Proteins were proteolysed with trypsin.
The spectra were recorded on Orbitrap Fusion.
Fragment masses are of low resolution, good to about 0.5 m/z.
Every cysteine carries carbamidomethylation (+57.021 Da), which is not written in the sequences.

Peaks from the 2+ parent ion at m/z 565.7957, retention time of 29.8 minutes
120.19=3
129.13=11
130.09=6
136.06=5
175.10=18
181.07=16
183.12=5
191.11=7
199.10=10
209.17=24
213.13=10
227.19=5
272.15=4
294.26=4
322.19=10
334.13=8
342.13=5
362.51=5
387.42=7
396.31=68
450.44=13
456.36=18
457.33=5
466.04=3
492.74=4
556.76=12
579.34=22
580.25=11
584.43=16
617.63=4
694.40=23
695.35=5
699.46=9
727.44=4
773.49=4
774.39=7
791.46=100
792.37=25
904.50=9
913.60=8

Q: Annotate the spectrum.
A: {"175.10": "y_1 +R", "450.44": "y_3 +KF", "579.34": "y_4 +E", "694.40": "y_5 +D", "791.46": "y_6 +P", "396.31": "y_6²⁺", "904.50": "y_7 +I", "227.19": "b_2 +EP", "773.49": "y_6-H2O", "774.39": "y_6-NH3", "209.17": "b_2-H2O", "199.10": "a_2", "322.19": "y_2 or b_3-H2O", "556.76": "precursor-H2O²⁺", "120.19": "imm F", "580.25": "y_4+i", "695.35": "y_5+i"}

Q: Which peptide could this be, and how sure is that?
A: EPIPDEKFR
Est. probability: 0.99
Also possible: none